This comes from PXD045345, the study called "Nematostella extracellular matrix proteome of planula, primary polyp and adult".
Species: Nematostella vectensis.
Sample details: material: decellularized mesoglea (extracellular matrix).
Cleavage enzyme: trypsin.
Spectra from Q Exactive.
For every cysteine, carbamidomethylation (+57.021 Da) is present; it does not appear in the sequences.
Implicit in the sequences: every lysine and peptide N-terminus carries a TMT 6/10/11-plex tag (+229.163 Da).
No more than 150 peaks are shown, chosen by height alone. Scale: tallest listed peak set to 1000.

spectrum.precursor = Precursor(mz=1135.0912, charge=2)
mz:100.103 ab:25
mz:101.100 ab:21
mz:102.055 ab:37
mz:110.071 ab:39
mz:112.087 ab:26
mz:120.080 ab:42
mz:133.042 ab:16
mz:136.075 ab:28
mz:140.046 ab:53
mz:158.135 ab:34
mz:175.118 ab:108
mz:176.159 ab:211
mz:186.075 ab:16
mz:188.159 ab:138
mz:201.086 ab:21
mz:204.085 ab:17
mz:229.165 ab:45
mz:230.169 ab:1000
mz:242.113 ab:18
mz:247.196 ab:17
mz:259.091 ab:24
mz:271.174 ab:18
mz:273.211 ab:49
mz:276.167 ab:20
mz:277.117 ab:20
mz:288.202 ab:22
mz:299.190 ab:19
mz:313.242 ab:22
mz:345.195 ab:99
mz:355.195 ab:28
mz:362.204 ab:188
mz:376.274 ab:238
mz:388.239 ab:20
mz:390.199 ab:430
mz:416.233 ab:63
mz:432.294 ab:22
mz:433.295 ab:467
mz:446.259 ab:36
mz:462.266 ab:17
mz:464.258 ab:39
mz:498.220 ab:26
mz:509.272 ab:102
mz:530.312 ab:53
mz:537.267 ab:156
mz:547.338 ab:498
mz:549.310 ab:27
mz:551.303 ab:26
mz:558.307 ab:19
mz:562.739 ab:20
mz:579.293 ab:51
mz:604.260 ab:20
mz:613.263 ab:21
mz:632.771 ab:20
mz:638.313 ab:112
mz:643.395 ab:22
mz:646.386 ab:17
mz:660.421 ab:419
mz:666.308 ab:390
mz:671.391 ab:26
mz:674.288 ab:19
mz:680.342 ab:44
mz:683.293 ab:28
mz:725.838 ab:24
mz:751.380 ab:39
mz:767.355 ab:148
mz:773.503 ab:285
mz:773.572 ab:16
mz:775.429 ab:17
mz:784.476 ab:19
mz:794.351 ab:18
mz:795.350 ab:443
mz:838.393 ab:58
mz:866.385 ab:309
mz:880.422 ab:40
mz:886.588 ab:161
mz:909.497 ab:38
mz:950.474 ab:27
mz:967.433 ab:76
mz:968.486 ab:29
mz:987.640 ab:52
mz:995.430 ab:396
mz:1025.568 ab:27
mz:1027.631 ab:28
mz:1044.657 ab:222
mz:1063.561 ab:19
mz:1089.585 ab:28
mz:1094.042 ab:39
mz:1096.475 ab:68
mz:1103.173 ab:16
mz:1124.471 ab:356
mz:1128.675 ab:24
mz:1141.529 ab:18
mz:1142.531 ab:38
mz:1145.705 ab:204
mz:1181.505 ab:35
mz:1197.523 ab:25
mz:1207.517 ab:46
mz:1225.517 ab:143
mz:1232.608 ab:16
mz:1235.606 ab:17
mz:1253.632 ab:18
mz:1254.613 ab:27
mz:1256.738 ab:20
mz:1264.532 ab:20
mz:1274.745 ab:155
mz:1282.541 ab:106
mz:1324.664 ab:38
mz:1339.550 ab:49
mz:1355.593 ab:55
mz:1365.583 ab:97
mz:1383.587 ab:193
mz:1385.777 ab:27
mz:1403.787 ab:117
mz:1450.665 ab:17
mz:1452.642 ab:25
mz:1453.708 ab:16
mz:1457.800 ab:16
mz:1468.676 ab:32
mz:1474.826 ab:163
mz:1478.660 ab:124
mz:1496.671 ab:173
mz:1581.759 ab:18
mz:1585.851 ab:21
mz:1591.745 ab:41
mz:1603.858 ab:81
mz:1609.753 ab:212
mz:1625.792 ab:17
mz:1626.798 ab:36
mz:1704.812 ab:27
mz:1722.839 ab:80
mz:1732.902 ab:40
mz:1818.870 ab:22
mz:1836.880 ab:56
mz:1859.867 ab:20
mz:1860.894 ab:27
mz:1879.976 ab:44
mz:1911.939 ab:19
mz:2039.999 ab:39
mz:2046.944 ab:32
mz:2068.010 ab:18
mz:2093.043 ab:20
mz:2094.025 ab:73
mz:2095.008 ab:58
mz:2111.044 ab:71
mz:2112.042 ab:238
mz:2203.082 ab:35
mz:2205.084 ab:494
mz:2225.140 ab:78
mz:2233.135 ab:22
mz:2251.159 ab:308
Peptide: CFEEAEETGTLLLNGK - 99%
Modifications: only the fixed ones; Elemental formula: C93[13C]8H163N21[15N]2O33S; Precursor mass error: -1.5 ppm; Backbone bonds with an ion: 15 of 15; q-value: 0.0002; Protein's organism: Nematostella vectensis; Observed mass: 2268.168 Da; Order not shown by the fragments: none
Fragment matches:
376.274 y1
433.295 y2
547.338 y3
660.421 y4
773.503 y5
886.588 y6
987.640 y7
1044.657 y8
1145.705 y9
1274.745 y10
1403.787 y11
1474.826 y12
1603.858 y13
1732.902 y14
1879.976 y15
390.199 b1
537.267 b2
666.308 b3
795.350 b4
866.385 b5
995.430 b6
1124.471 b7
1225.517 b8
1282.541 b9
1383.587 b10
1496.671 b11
1609.753 b12
1722.839 b13
1836.880 b14
530.312 y3-NH3
643.395 y4-NH3
1027.631 y8-NH3
1128.675 y9-NH3
1256.738 y10-H2O
1385.777 y11-H2O
1457.800 y12-NH3
1585.851 y13-H2O
1207.517 b8-H2O
1264.532 b9-H2O
1365.583 b10-H2O
1478.660 b11-H2O
1591.745 b12-H2O
1704.812 b13-H2O
1818.870 b14-H2O
362.204 a1
509.272 a2
638.313 a3
767.355 a4
838.393 a5
967.433 a6
1096.475 a7
1197.523 a8
1355.593 a10
1468.676 a11
1581.759 a12
201.086 internal EA
259.091 internal EE
277.117 internal FE
102.055 immonium E
120.080 immonium F
133.042 immonium C(cam)
230.169 whole tag